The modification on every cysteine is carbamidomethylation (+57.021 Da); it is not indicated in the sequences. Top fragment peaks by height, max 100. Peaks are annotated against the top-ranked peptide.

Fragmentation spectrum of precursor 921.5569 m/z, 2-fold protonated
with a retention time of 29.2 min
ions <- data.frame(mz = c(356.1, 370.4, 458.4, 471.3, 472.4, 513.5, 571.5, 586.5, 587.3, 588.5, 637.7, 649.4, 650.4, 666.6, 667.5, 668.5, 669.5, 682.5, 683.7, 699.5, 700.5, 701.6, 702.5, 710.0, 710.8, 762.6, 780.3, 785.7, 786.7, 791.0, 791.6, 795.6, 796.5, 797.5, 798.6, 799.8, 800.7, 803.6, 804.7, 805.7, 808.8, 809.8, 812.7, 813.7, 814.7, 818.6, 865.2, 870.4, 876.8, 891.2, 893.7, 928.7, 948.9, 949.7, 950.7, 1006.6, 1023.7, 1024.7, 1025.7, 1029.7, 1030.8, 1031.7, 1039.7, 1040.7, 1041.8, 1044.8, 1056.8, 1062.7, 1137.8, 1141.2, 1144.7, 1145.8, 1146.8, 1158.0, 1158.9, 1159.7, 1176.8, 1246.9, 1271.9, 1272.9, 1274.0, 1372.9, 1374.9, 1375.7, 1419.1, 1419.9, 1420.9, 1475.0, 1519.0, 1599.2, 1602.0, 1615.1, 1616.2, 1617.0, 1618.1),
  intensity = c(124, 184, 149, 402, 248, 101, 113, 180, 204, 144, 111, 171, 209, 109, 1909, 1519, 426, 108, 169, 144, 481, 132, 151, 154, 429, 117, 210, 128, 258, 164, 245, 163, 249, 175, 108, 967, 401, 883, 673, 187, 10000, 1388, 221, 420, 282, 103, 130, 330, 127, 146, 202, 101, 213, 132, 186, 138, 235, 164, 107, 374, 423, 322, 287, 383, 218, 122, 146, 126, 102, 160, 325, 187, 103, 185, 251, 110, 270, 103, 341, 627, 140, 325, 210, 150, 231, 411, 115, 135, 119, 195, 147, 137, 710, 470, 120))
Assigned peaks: {"y4": 471.3, "y7 +K[Label:13C(6)15N(2)]PV": 803.6, "y9 +IL": 1029.7, "y11 +NQ": 1271.9, "y12 +F": 1419.1, "b7": 813.7, "b9 +IL": 1039.7, "b11 +K[Label:13C(6)15N(2)]P": 1272.9, "y6-NH3": 650.4, "y7-NH3": 786.7, "b7-NH3": 796.5, "b10-NH3": 1158.9, "y6 or b6-H2O": 667.5, "b7 isotope": 814.7, "b10-NH3 isotope": 1159.7, "b11 isotope": 1274.0}
Suggested sequence: NIPVFNQILK[Label:13C(6)15N(2)]PVTQSK[Label:13C(6)15N(2)] [99%]
Elemental formula: C72[13C]12H140N18[15N]4O23
Mass error: +13.4 ppm
Species: Mus musculus
Measured neutral mass: 1841.099 Da

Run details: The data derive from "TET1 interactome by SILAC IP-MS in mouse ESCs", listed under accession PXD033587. The material is from Mus musculus. Sample details: material: embryonic stem cells; silac mix: empty vector IP (light) vs Tet1 FLAG IP (heavy). Proteolysis was carried out with trypsin. Acquired on LTQ Orbitrap Velos with CID. Expect fragment mass errors of up to 0.5 m/z.